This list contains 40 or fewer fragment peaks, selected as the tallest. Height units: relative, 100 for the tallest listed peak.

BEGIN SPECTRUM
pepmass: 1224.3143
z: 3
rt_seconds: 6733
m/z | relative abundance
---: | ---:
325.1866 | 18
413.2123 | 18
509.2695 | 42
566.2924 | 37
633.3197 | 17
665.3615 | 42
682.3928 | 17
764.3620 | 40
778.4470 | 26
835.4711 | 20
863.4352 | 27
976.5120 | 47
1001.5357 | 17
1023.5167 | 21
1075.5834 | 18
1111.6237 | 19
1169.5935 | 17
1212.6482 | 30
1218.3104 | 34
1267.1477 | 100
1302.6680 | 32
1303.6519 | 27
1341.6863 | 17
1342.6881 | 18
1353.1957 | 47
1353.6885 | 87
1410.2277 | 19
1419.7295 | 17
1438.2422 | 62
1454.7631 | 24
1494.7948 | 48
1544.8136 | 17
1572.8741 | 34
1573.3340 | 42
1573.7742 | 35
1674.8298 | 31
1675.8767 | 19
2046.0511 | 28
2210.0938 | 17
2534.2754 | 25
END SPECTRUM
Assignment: QLGNLGVLGITAPVQYGGSGLGYLEHVLVMEEISR via the M+1 peak, probable
Chemical formula: C164H265N43O50S
Bonds covered: 16 of 34
Protein match: Isovaleryl-CoA dehydrogenase, mitochondrial (IVD, P26440)
Position in protein: 86-120
Species: Homo sapiens
Residues the ladder does not order: Q1-N4, L5-V7, G9-I10, P13-Y16, G17-L21, G22-Y23, E31-R35
Matched peaks:
m/z 633.3197: y(5)
m/z 764.3620: y(6)
m/z 863.4352: y(7)
m/z 976.5120: y(8)
m/z 1075.5834: y(9)
m/z 1212.6482: y(10)
m/z 1341.6863: y(11)
m/z 1454.7631: y(12)
m/z 1674.8298: y(14)
m/z 2046.0511: y(19)
m/z 1023.5167: y(19)++
m/z 1267.1477: y(23)++
m/z 1302.6680: y(24)++
m/z 1353.1957: y(25)++
m/z 1438.2422: y(27)++
m/z 1494.7948: y(28)++
m/z 413.2123: b(4)
m/z 682.3928: b(7)
m/z 509.2695: b(5)-NH3
m/z 566.2924: b(6)-NH3
m/z 665.3615: b(7)-NH3
m/z 778.4470: b(8)-NH3
m/z 835.4711: b(9)-NH3
m/z 1218.3104: prec-NH3+++
m/z 325.1866: PVQ internal
m/z 1342.6881: y(11) 13C
m/z 1353.6885: y(25)++ 13C

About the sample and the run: The material is from Homo sapiens. Conditions of this sample: material: lung tissue; clinical group: lung adenocarcinoma tumor; method: nanoLC-MS/MS, Q Exactive Plus, data-dependent, label-free. Protease for the digest: trypsin. Ions fragmented via HCD.